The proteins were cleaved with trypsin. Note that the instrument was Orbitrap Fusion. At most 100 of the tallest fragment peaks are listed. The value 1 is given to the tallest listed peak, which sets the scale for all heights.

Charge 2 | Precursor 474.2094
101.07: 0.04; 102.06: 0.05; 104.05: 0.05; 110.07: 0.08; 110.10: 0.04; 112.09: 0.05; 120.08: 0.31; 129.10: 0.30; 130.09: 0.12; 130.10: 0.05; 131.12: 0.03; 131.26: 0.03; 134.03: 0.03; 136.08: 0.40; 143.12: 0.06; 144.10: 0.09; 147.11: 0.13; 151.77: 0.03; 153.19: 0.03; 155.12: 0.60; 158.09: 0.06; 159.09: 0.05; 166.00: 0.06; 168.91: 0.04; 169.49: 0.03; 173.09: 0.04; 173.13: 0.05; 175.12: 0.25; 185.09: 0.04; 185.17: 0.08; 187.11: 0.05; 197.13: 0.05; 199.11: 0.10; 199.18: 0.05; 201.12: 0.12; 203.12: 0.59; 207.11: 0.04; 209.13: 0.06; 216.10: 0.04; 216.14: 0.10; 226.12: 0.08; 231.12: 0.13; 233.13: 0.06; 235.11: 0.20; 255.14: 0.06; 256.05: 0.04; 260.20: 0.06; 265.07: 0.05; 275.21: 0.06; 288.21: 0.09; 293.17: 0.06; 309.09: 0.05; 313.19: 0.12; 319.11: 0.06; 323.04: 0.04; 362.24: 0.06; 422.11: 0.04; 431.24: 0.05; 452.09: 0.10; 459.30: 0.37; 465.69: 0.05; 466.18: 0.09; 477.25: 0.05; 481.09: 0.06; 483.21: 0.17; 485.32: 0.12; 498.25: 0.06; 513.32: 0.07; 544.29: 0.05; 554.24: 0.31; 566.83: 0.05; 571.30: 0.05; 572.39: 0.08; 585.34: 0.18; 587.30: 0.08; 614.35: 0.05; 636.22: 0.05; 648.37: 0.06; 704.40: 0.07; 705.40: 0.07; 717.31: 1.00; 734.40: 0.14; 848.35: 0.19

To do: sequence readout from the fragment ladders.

The precursor m/z of 474.2094 at charge 2+ translates to a neutral mass of 946.404 Da.

Series: y; read from: C-terminus; start: water plus a proton (19.018):
y1 175.12: +156.10 = R
y3 483.21: +308.09 = a gap that fits C(+58.01) + F (order open)
y4 554.24: +71.03 = A
y5 717.31: +163.07 = Y
y6 848.35: +131.04 = M
Remainder from the last y ion to MH+: 99.06 = V

Reading, N- to C-terminus: VMYA(308.09 Da)R (unresolved stretches are given as masses).

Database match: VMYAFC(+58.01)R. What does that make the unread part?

Gap 308.09 -> FC(+58.01) (308.083)
The whole peptide comes to 946.404 Da, against 946.404 measured.

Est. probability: 0.99
Ions assigned:
  175.12 y1
  483.21 y3
  554.24 y4
  717.31 y5
  848.35 y6
  231.12 b2
  158.09 y1-NH3
  319.11 y2-NH3
  466.18 y3-NH3
  203.12 a2
  104.05 immonium M
  112.09 immonium R-NH3
  120.08 immonium F
  136.08 immonium Y